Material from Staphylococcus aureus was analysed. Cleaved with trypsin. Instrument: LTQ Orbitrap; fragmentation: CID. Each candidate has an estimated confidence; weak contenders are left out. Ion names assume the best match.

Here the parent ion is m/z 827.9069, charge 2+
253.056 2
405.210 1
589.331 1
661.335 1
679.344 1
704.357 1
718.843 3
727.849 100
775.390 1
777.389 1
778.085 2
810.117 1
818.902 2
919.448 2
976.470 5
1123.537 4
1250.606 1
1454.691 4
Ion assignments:
y4 405.210
y6 589.331
y7 704.357
y8 775.390
y10 919.448
y11 976.470
y12 1123.537
y15 1454.691
y15++ 727.849
y16++ 777.389
b6 679.344
b13 1250.606
y15-H2O++ 718.843
b6-H2O 661.335
p-H2O++ 818.902
Top hit: TVPSFFGGSADLAGSNK
How sure: very high
Modified residues: none; Monoisotopic mass: 1653.7999 Da; Mass error: -0.4 ppm; Cleavages seen: 9 of 16; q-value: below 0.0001; Protein's organism: Staphylococcus aureus; Measured neutral mass: 1653.799 Da; Residues whose order the peaks leave open: P3-F5, G8-S9, L12-A13, G14-K17